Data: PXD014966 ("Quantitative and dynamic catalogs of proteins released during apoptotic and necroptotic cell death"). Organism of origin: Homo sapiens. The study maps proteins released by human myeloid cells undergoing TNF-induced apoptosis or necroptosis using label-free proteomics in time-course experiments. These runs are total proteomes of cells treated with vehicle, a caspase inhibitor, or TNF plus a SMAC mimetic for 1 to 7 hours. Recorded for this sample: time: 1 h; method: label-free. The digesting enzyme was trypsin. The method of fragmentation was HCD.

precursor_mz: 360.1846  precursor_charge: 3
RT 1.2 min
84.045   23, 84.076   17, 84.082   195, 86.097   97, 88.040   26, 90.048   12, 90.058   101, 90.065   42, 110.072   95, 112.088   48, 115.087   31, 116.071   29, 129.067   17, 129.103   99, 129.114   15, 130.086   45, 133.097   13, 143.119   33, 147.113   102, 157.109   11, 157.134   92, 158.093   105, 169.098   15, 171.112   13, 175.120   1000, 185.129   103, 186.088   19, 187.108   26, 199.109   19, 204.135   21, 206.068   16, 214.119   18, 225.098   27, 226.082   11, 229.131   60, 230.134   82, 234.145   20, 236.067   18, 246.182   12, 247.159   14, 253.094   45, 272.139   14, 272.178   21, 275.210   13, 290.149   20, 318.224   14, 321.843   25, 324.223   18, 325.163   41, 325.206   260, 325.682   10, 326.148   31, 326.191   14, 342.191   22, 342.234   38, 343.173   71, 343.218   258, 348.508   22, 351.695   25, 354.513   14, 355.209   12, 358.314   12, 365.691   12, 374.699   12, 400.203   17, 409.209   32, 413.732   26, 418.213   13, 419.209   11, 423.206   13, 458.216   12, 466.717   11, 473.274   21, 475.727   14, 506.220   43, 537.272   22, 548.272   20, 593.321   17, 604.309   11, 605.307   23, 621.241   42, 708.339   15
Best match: DHLRGEHSK (90%)
Mods: none; Elemental formula: C44H71N17O15; Precursor mass error: +0.4 ppm; Intensity explained: 23%; Cleavages seen: 6 of 8; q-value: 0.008; Protein: Alpha-taxilin (TXLNA, P40222); Location: 225-233; Measured neutral mass: 1077.532 Da
Annotated peaks:
immonium E-H2O 84.045
immonium K-NH3 84.082
immonium L/I 86.097
a1 88.040
immonium H 110.072
immonium R-NH3 112.088
y1-H2O 129.103
immonium R 129.114
y1-NH3 130.086
y1 147.113
a2 225.098
y2 234.145
b2 253.094
b5++ 290.149
y8+++ 321.843
parent-NH3+++ 354.513
y7++ 413.732
b7++ 423.206
b8++ 466.717
b6 708.339